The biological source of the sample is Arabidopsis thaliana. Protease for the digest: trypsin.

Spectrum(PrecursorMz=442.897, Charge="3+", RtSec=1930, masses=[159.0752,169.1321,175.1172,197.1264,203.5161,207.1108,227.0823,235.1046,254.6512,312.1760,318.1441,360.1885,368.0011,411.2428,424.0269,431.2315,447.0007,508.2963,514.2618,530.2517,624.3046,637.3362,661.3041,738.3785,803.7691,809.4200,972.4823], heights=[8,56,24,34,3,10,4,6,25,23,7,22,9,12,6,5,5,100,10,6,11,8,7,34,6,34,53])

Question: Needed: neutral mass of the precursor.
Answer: First m/z − 1.00728, then × 3: 1325.669 Da.

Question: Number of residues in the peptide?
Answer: It contains 12 residues.

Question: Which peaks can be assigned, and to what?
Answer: 159.08 b2+; 169.13 int(PV-CO); 175.12 y1+; 197.13 int(PV); 207.11 int(YA-CO); 235.10 int(YA); 254.65 y4++; 312.18 y2+; 360.19 int(PVY); 411.24 y3+; 508.30 y4+; 637.34 y5+; 738.38 y6+; 809.42 y7+; 972.48 y8+

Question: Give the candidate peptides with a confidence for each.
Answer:
* SAPVYATEPVHR (confident, 99%)

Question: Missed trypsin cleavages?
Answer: No, none.

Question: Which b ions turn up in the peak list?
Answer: b2.

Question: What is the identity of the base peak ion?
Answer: The ion at m/z 508.2963 is y4+, corresponding to the last 4 residues (PVHR), charge 1+.